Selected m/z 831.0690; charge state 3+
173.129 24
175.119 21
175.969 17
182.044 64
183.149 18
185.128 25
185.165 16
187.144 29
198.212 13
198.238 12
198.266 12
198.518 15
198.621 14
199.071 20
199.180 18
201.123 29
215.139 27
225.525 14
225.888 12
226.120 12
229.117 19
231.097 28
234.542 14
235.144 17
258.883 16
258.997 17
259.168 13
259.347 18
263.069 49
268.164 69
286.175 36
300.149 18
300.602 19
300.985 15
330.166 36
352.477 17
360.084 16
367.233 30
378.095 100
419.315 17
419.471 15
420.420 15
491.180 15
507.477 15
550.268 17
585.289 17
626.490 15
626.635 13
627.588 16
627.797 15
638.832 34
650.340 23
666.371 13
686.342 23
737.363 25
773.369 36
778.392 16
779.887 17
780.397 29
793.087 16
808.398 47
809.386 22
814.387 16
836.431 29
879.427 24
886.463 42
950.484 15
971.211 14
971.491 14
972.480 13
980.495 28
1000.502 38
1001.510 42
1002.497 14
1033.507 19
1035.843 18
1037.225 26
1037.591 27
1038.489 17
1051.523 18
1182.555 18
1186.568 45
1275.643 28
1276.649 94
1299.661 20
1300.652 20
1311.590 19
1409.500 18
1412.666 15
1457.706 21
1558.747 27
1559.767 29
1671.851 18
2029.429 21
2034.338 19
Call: DM[+15.9949]DLTEVITGTLWNLSSHDSIK
Confidence in the match: confident, 99%
Modified residues: oxidation on M2 | Molecular formula: C107H171N27O39S | Theoretical neutral mass: 2490.1948 Da | Explained intensity: 29% | Bond coverage: 13 of 21 | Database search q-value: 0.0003 | Protein match: Catenin delta-1 (CTNND1, O60716) | Protein positions: 465-486 | Neutral mass: 2490.185 Da | Stretches of unproven order: D1-M2, E6-V7, G10-T11, S17-K22
Assigned peaks:
199.071,b2-CH4SO
263.069,b2
330.166,int. DLT
360.084,b3-H2O
378.095,b3
491.180,b4
585.289,y10-NH3++
650.340,y11++
686.342,y6
773.369,y7
779.887,y14++
836.431,y15++
886.463,y8
950.484,y17++
1000.502,y9
1001.510,y9 iso1
1186.568,y10
1299.661,y11
1457.706,y13
1558.747,y14
1671.851,y15

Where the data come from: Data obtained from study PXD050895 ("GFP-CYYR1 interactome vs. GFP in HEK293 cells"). Material from Homo sapiens was analysed. The sample: strain: HEK293; material: cell lysate; extract: GFP-Trap affinity pull-down. Protein cleavage by trypsin. The mass spectrometer used was Q Exactive HF-X, with HCD as the fragmentation method.